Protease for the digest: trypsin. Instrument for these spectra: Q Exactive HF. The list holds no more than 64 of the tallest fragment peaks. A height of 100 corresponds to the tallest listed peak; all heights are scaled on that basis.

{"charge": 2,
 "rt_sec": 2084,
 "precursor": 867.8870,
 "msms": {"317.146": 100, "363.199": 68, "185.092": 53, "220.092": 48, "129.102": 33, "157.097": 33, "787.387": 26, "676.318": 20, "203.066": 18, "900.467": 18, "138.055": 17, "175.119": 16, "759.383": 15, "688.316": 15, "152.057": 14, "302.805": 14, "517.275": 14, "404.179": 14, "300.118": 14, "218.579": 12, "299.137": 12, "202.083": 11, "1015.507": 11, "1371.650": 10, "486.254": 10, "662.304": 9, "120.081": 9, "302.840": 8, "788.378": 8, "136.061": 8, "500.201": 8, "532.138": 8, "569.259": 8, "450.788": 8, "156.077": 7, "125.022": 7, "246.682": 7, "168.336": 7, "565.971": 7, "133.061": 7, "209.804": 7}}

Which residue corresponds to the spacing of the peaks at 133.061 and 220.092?
That is a gap of 87.031, so it matches serine (S) (residue mass 87.032).

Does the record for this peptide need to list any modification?
No modifications to list.

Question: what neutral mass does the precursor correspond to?
It is 1733.759 Da, since (m/z − 1.00728) × 2 gives that value.

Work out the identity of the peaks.
133.061	y1 +N
220.092	y2 +S
317.146	y3 +P
404.179	y4 +S
486.254	b4
688.316	b6 +SD
787.387	b7 +V
900.467	b8 +I
1015.507	b9 +D
202.083	y2-H2O
203.066	y2-NH3
299.137	y3-H2O
300.118	y3-NH3
157.097	int(SP-CO)
185.092	int(SP)

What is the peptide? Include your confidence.
KLEDSDVIDDSNSPSN
Probability correct: 0.99
Also possible: none

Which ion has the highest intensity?
The ion at m/z 317.146 is y3, corresponding to the last 3 residues (PSN), charge 1+.

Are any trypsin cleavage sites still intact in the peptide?
1, located after K1.

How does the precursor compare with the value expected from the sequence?
The calculated m/z equals 867.8869; accordingly, the error equals +0.2 ppm.